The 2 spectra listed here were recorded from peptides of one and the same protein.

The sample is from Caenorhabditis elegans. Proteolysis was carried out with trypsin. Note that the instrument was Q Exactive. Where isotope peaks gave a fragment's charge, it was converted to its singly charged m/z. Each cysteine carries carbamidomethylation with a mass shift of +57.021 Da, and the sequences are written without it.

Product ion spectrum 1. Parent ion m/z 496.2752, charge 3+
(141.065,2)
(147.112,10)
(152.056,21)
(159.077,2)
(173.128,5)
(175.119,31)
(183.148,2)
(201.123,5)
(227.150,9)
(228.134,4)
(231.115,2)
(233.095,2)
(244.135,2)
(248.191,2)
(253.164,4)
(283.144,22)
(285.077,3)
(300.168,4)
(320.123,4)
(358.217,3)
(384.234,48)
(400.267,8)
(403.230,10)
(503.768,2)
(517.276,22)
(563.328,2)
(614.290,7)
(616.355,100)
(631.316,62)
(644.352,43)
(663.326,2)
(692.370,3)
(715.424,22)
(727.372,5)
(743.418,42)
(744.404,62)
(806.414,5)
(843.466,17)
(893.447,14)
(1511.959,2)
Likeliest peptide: LRNPYVINNLDR (secure, 99%)
Fragment matches:
(141.065,2) [?]
(147.112,10) [?]
(152.056,21) [?]
(159.077,2) [?]
(173.128,5) [?]
(175.119,31) [y(1)+]
(183.148,2) [?]
(201.123,5) [?]
(227.150,9) [?]
(228.134,4) [internal-IN]
(231.115,2) [?]
(233.095,2) [?]
(244.135,2) [?]
(248.191,2) [?]
(253.164,4) [b(2)-NH3+]
(283.144,22) [?]
(285.077,3) [?]
(300.168,4) [?]
(320.123,4) [?]
(358.217,3) [?]
(384.234,48) [b(3)+]
(400.267,8) [?]
(403.230,10) [y(3)+]
(503.768,2) [y(8)++]
(517.276,22) [y(4)+]
(563.328,2) [?]
(614.290,7) [y(5)-NH3+]
(616.355,100) [a(5)+]
(631.316,62) [y(5)+]
(644.352,43) [b(5)+]
(663.326,2) [?]
(692.370,3) [?]
(715.424,22) [a(6)+]
(727.372,5) [y(6)-NH3+]
(743.418,42) [b(6)+]
(744.404,62) [y(6)+]
(806.414,5) [?]
(843.466,17) [y(7)+]
(893.447,14) [?]
(1511.959,2) [?]

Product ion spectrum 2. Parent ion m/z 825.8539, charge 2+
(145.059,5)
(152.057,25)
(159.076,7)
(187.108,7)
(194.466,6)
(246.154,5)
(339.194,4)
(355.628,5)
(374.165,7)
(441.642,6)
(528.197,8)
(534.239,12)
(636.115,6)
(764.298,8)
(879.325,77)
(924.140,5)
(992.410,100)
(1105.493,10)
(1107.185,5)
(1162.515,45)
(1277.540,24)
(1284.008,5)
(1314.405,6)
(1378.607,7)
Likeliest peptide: SANTDGLLDDDCQAR (secure, 99%)
Fragment matches:
(145.059,5) [?]
(152.057,25) [?]
(159.076,7) [b(2)+]
(187.108,7) [?]
(194.466,6) [?]
(246.154,5) [y(2)+]
(339.194,4) [?]
(355.628,5) [?]
(374.165,7) [b(4)+]
(441.642,6) [?]
(528.197,8) [?]
(534.239,12) [y(4)+]
(636.115,6) [?]
(764.298,8) [y(6)+]
(879.325,77) [y(7)+]
(924.140,5) [?]
(992.410,100) [y(8)+]
(1105.493,10) [y(9)+]
(1107.185,5) [?]
(1162.515,45) [y(10)+]
(1277.540,24) [y(11)+]
(1284.008,5) [?]
(1314.405,6) [?]
(1378.607,7) [?]

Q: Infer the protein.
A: Inositol hexakisphosphate and diphosphoinositol-pentakisphosphate kinase (F46F11.1, P91309).

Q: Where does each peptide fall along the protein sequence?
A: LRNPYVINNLDR (91-102), SANTDGLLDDDCQAR (607-621).

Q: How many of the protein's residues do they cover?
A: Of the 1323 residues in the protein, the peptides cover 27, or 2%.